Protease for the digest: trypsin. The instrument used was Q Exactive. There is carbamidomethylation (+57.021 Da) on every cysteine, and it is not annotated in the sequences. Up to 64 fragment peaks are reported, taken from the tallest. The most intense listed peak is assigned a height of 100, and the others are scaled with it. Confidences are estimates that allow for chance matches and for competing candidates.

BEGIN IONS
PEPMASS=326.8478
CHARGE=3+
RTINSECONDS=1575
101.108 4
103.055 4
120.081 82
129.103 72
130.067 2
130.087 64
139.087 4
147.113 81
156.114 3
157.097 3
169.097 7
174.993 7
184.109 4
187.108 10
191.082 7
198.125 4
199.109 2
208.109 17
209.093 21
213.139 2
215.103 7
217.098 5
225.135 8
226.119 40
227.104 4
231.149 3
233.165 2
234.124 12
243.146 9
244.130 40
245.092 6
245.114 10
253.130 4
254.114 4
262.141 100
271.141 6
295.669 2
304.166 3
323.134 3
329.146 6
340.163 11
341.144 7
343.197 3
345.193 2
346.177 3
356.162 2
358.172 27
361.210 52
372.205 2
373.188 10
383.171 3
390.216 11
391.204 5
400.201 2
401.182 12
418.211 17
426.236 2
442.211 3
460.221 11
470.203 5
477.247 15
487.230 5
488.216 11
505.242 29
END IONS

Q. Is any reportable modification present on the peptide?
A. The answer is no.

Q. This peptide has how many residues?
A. Residues: 8.

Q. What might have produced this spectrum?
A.
- DKNFIVDK [99%]

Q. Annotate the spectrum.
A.
  262.141 y(2)
  120.081 Imm-F
  147.113 y(1)
  129.103 y(1)-H2O
  130.087 y(1)-NH3
  361.210 y(3)
  244.130 b(2)
  226.119 b(2)-H2O
  505.242 b(4)
  358.172 b(3)
  477.247 a(4)
  488.216 b(4)-NH3
  390.216 internal-KNF
  340.163 b(3)-H2O
  245.114 y(2)-NH3
  187.108 internal-VD-CO
  243.146 internal-KN
  215.103 internal-VD
  341.144 b(3)-NH3
  487.230 b(4)-H2O
  227.104 b(2)-NH3
  101.108 Imm-K
  343.197 y(3)-H2O

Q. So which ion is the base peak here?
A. At m/z 262.141: y(2), corresponding to the last 2 residues (DK), charge 1+.